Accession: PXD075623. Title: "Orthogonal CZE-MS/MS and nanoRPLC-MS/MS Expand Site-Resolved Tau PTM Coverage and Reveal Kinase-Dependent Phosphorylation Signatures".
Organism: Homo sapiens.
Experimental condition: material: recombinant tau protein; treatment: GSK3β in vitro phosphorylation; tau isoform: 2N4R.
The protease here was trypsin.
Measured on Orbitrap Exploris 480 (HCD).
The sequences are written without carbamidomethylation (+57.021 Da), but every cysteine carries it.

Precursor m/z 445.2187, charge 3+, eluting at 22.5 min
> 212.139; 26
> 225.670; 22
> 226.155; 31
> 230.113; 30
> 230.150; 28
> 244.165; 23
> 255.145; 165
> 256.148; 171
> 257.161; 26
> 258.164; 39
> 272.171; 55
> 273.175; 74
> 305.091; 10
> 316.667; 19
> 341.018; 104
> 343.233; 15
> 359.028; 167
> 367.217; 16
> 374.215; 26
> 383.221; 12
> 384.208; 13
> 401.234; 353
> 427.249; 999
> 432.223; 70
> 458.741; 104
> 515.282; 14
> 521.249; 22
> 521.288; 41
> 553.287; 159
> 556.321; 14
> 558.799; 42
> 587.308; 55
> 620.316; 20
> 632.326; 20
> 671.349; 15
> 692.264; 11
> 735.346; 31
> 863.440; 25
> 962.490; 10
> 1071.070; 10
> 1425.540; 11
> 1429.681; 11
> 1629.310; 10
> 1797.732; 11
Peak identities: 230.113 y3 +PGG, 632.326 y6 +HHK, 316.667 y6^2, 458.741 y9^2 +GNI, 515.282 y10^2 +L, 558.799 y11^2 +S, 587.308 y12^2 +G, 305.091 b3 +CGS
What it could be:
#1 CGSLGNIHHKPGG, 90%
Modifications: only the fixed ones | Molecular formula: C55H88N20O17S | Calculated monoisotopic mass: 1332.6357 Da | Error: -1.1 ppm | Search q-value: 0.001 | Source protein: Microtubule-associated protein tau (MAPT, P10636) | Species: Homo sapiens | Observed mass: 1332.634 Da | Termini: one end was not made by the enzyme | Order taken from the database: G5-I7, H8-K10, P11-G13